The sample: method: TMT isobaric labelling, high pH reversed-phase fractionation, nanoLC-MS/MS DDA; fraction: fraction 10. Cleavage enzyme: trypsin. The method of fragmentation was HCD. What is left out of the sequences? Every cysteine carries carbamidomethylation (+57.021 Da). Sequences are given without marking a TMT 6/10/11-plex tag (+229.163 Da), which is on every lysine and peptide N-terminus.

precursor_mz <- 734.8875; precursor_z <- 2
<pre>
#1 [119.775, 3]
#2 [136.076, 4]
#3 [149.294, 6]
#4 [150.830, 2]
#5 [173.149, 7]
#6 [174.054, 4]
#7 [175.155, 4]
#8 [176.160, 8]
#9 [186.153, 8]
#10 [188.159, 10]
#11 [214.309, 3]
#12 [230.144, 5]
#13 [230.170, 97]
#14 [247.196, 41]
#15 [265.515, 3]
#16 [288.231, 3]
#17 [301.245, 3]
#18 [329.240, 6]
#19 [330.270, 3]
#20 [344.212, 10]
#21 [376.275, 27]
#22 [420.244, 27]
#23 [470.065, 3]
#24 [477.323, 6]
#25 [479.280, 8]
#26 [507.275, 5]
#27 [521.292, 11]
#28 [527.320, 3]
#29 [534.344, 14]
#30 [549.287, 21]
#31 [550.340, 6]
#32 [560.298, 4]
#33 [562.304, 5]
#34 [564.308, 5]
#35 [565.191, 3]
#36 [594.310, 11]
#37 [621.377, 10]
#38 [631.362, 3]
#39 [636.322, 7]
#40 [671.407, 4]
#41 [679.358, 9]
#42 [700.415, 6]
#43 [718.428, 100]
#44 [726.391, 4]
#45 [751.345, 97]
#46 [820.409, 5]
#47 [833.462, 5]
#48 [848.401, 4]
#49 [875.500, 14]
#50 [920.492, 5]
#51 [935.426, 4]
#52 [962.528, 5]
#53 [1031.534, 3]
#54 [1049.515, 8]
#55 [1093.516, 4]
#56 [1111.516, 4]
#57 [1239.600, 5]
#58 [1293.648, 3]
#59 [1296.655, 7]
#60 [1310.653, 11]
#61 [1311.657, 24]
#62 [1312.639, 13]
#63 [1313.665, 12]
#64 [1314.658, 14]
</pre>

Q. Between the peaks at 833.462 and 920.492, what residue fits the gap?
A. Observed 87.030, residue mass 87.032, matched to serine (S).

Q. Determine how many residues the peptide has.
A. Residues: 9.

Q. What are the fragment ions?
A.
- tag ion, 230.170
- y1, 376.275
- b1, 420.244
- y2, 477.323
- a2, 521.292
- y3, 534.344
- b2, 549.287
- y4, 621.377
- b3, 636.322
- y5-H2O, 700.415
- y5, 718.428
- b4, 751.345
- a5, 820.409
- y6, 833.462
- b5, 848.401
- y7, 920.492
- b6, 935.426

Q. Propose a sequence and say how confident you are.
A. W(+3.99)ESDPSGTK (fairly confident)

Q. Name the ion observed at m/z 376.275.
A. m/z 376.275 is due to y1, that is, the last residue (K), charge 1+.

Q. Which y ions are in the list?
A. y1, y2, y3, y4, y5, y6 and y7.

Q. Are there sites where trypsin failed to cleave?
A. It has none.

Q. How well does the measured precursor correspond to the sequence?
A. m/z (calc) = 734.8878; error = -0.5 ppm.